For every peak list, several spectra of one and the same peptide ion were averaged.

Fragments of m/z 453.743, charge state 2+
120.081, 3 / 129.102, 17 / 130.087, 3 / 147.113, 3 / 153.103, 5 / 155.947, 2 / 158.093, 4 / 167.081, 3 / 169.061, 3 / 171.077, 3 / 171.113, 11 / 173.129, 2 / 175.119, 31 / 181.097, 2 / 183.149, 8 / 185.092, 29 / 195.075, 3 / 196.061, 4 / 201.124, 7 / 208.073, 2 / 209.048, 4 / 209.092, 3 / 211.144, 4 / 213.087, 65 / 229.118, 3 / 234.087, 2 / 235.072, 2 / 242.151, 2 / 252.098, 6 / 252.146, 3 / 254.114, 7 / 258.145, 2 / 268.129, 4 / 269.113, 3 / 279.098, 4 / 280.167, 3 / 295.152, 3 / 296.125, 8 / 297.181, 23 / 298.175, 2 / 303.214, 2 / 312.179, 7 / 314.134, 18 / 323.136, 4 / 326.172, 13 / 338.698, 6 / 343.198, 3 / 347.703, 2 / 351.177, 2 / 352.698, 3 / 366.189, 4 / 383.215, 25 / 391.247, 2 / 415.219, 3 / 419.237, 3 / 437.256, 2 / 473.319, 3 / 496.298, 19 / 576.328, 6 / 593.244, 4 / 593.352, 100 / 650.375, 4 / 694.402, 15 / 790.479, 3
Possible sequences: {"DPTPIAHR": 0.99}
Elemental formula: C39H63N13O12; Calculated mass: 905.4719 Da; Backbone bonds with an ion: 6 of 7; Protein: Phosphoenolpyruvate synthase regulatory protein (ppsR, P0A8A4); Species: Escherichia coli
Assignments:
120.081, 3 [?] / 129.102, 17 [?] / 130.087, 3 [?] / 147.113, 3 [?] / 153.103, 5 [?] / 155.947, 2 [?] / 158.093, 4 [y(1)-NH3] / 167.081, 3 [?] / 169.061, 3 [?] / 171.077, 3 [?] / 171.113, 11 [?] / 173.129, 2 [?] / 175.119, 31 [y(1)] / 181.097, 2 [?] / 183.149, 8 [PI-CO internal] / 185.092, 29 [a(2)] / 195.075, 3 [b(2)-H2O] / 196.061, 4 [?] / 201.124, 7 [?] / 208.073, 2 [?] / 209.048, 4 [?] / 209.092, 3 [?] / 211.144, 4 [PI internal] / 213.087, 65 [b(2)] / 229.118, 3 [?] / 234.087, 2 [?] / 235.072, 2 [?] / 242.151, 2 [?] / 252.098, 6 [?] / 252.146, 3 [?] / 254.114, 7 [?] / 258.145, 2 [?] / 268.129, 4 [?] / 269.113, 3 [?] / 279.098, 4 [?] / 280.167, 3 [?] / 295.152, 3 [y(2)-NH3] / 296.125, 8 [b(3)-H2O] / 297.181, 23 [y(5)^2] / 298.175, 2 [?] / 303.214, 2 [?] / 312.179, 7 [y(2)] / 314.134, 18 [b(3)] / 323.136, 4 [?] / 326.172, 13 [?] / 338.698, 6 [y(6)-H2O^2] / 343.198, 3 [?] / 347.703, 2 [y(6)^2] / 351.177, 2 [?] / 352.698, 3 [?] / 366.189, 4 [y(3)-NH3] / 383.215, 25 [y(3)] / 391.247, 2 [?] / 415.219, 3 [?] / 419.237, 3 [PIAH internal] / 437.256, 2 [?] / 473.319, 3 [?] / 496.298, 19 [y(4)] / 576.328, 6 [y(5)-NH3] / 593.244, 4 [?] / 593.352, 100 [y(5)] / 650.375, 4 [?] / 694.402, 15 [y(6)] / 790.479, 3 [?]

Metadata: The origin of the sample is Escherichia coli. Fragmentation | HCD.